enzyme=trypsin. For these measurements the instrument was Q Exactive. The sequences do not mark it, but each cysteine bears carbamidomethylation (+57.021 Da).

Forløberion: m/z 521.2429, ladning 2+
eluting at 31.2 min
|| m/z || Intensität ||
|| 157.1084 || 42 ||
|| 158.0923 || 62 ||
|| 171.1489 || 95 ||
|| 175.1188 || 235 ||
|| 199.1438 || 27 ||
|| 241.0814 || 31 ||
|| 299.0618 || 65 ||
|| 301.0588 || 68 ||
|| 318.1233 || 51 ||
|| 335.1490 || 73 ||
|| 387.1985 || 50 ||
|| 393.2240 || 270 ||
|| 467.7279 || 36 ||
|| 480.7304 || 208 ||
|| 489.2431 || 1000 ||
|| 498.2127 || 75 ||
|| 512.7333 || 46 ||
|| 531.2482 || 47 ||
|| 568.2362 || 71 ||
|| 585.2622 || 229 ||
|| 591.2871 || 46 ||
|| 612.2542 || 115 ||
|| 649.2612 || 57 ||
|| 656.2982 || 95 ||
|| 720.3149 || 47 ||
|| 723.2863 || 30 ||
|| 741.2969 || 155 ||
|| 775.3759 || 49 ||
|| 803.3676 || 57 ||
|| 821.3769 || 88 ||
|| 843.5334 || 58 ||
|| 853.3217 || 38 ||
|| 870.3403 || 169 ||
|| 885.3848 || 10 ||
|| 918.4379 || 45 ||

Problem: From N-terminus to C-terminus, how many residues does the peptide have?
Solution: The peptide is 8 residues long.

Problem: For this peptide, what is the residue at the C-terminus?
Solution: Arginine (R)

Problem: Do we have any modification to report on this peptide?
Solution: Yes, the peptide carries oxidation on M4.

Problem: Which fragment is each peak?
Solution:
489.2431: prec-CH4SO²⁺
393.2240: y3
175.1188: y1
585.2622: b5-CH4SO
656.2982: b6-CH4SO
821.3769: y7-CH4SO
158.0923: y1-NH3
803.3676: b7-CH4SO
649.2612: b5
387.1985: b3
591.2871: y5-CH4SO
512.7333: prec-NH3²⁺
157.1084: y1-H2O
885.3848: y7

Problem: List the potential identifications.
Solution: RTEM[Oxidation]DAFR (prob. 0.99)
Likely interfering peptide: GLEENYCR, charge 2, m/z 520.73; its peaks: y2 335.1490, y3 498.2127, y4 612.2542, y5 741.2969, y6 870.3403